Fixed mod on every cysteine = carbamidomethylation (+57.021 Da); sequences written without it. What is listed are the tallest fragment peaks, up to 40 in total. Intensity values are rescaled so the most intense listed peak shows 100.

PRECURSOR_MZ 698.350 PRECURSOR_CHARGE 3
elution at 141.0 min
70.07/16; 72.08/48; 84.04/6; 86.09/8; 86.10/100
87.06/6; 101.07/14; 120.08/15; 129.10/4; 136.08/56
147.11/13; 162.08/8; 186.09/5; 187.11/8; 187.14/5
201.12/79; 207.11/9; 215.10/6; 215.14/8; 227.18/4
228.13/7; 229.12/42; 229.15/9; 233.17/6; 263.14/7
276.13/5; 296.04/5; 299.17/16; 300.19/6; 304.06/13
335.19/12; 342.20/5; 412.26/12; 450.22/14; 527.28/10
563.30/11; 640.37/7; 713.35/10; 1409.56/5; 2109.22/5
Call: DILNALLAYGDNEQLDSTK
Chance of being right: 90%
Elemental formula: C90H145N23O34
Theoretical neutral mass: 2092.0324 Da
Protein: Phosphoribosylformylglycinamidine synthase (CNAG_04192, J9VWG3)
Organism: Cryptococcus neoformans
Measured neutral mass: 2092.028 Da
Residues the ladder does not order: D1-I2, N4-A5, L7-Q14, S17-T18
Assignments: {"84.04": "E-18 immonium", "86.10": "L/I immonium", "87.06": "N immonium", "101.07": "Q immonium", "129.10": "y1-18", "136.08": "Y immonium", "147.11": "y1", "186.09": "NA internal", "201.12": "a2", "227.18": "IL internal", "228.13": "LN internal", "229.12": "b2", "299.17": "LNA internal", "335.19": "y3", "342.20": "b3", "412.26": "ILNA internal", "450.22": "y4", "527.28": "b5", "563.30": "y5", "640.37": "b6"}

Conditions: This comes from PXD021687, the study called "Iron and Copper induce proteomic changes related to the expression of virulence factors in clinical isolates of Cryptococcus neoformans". The sample derives from Cryptococcus neoformans VNI. The study asks how combined iron and copper exposure changes the cytoplasmic proteome of two clinical isolates of Cryptococcus neoformans var. grubii VNI with high and low pathogenicity. Each isolate was grown in minimal medium with or without 50 µM iron plus 500 µM copper, in four biological replicates, and the conditions were compared by label-free quantitative proteomics. Sample details: strain: clinical isolate 2807 (VNI); material: cytoplasmic protein extract of yeast cells; medium: minimal medium. Protein cleavage by trypsin. The data come from Q Exactive HF.